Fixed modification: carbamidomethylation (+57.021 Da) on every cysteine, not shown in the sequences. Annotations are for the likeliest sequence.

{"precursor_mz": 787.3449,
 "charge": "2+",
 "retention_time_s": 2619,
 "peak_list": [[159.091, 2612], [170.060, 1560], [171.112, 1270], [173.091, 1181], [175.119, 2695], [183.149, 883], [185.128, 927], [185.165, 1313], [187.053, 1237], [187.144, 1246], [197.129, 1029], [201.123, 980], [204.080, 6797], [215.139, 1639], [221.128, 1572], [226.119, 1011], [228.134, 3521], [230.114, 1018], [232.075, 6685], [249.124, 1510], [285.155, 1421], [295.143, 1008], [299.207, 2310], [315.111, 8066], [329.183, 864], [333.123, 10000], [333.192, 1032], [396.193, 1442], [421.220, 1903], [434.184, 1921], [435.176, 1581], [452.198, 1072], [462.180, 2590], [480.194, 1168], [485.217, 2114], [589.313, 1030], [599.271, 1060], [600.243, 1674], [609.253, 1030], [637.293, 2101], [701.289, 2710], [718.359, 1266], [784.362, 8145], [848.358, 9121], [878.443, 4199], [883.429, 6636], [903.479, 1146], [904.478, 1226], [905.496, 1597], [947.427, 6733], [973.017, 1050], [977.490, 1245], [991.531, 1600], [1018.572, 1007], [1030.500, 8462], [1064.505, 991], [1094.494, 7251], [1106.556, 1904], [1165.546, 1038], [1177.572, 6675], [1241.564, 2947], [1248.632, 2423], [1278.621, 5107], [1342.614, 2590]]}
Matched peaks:
| m/z | ion |
|---|---|
| 175.119 | y1 |
| 485.217 | y3 |
| 600.243 | y4 |
| 701.289 | y5 |
| 848.358 | y6 |
| 947.427 | y7 |
| 1094.494 | y8 |
| 1241.564 | y9 |
| 1342.614 | y10 |
| 232.075 | b2 |
| 333.123 | b3 |
| 480.194 | b4 |
| 421.220 | y3-CH4SO |
| 637.293 | y5-CH4SO |
| 784.362 | y6-CH4SO |
| 883.429 | y7-CH4SO |
| 1030.500 | y8-CH4SO |
| 1177.572 | y9-CH4SO |
| 1278.621 | y10-CH4SO |
| 315.111 | b3-H2O |
| 462.180 | b4-H2O |
| 609.253 | b5-H2O |
| 204.080 | a2 |
| 452.198 | a4 |
| 173.091 | int(AT) |
| 221.128 | int(TF-CO) |
| 249.124 | int(TF) |
| 295.143 | int(FF) |
| 396.193 | int(TFF) |
Top hit: CATFFVFTDYM(ox)R [confident]
Chemical formula: C72H100N16O20S2; Precursor error: +0.7 ppm; Explained intensity: 70%; Backbone bonds with an ion: 9 of 11; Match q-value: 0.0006; Cleavage: one end was not made by the enzyme

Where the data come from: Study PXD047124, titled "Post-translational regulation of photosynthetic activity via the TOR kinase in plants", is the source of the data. Species: Nicotiana benthamiana. The sample: material: leaf; treatment: biotin labelling; time: 30 min; extract: streptavidin enrichment of biotinylated proteins. The digest was prepared with trypsin. Fragment spectra were generated by HCD and measured on Q Exactive.